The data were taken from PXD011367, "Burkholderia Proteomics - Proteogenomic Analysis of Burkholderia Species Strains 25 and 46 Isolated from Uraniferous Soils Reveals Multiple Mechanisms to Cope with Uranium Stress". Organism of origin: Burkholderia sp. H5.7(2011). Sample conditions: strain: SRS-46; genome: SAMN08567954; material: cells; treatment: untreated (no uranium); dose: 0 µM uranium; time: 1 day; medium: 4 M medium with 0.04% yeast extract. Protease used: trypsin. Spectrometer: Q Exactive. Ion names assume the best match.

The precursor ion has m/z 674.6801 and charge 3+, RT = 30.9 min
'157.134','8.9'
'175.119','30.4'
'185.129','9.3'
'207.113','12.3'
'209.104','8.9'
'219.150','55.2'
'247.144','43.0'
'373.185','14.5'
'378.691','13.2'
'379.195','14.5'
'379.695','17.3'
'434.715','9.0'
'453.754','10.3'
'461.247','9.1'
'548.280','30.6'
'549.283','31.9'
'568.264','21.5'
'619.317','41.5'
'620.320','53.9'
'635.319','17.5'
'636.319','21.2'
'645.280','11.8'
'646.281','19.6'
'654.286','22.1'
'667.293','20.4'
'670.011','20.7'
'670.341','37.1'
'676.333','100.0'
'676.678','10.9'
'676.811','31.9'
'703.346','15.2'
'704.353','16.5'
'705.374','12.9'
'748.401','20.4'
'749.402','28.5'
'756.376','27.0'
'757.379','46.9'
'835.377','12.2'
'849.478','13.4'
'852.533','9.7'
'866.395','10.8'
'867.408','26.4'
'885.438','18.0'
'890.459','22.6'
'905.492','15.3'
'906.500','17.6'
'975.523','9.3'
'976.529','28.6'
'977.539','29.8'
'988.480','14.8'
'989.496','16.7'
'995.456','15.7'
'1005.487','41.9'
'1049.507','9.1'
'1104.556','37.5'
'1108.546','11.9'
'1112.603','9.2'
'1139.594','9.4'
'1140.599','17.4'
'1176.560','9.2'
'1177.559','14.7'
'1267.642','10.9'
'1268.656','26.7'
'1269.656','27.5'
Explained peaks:
  175.119 y1
  461.247 y4
  548.280 y5
  619.317 y6
  756.376 y7
  378.691 y7 2+
  373.185 b3
  635.319 b5
  748.401 b6
  975.523 b9
  867.408 y8-NH3
Candidate peptides:
#1 RTDVYLIGGYQHASGTQR (confidence 0.99)
Modifications: none
Calculated monoisotopic mass: 2021.0079 Da
Error: +5.2 ppm
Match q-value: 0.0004
Neutral mass: 2021.018 Da